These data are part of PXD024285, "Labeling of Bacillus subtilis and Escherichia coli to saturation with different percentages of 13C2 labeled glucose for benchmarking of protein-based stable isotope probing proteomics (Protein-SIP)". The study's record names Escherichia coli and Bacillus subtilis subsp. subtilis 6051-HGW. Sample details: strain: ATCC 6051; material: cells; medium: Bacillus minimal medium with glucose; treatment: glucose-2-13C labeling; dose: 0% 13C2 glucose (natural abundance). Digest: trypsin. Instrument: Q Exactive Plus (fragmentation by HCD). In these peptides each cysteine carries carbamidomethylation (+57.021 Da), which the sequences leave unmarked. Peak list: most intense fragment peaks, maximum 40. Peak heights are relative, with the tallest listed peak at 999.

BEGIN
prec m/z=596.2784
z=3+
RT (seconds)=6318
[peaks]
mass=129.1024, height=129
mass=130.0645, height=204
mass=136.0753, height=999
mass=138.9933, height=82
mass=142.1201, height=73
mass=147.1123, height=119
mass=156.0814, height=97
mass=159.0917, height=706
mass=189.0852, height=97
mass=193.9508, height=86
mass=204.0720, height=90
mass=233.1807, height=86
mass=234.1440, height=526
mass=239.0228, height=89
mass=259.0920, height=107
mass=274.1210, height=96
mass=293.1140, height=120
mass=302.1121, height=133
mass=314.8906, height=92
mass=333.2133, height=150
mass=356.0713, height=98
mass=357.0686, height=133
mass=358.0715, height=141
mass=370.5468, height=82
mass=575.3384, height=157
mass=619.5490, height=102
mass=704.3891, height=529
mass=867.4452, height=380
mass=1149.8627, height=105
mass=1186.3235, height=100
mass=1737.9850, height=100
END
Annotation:
| m/z | ion |
|---|---|
| 147.1123 | y1+ |
| 234.1440 | y2+ |
| 333.2133 | y3+ |
| 575.3384 | y5+ |
| 704.3891 | y6+ |
| 867.4452 | y7+ |
| 189.0852 | b2+ |
| 129.1024 | y1-H2O+ |
| 259.0920 | EE internal |
| 293.1140 | YE internal |
| 302.1121 | DW internal |
| 136.0753 | Y immonium |
| 159.0917 | W immonium |
Leading candidate: TSAEMVDWYEELVSK (confidence 0.99)
Modifications: none
Elemental formula: C79H119N17O28S
Explained intensity: 69%
Backbone bonds with an ion: 7 of 14
Species: Bacillus subtilis
Residues the ladder does not order: T1-S2, A3-W8, E11-L12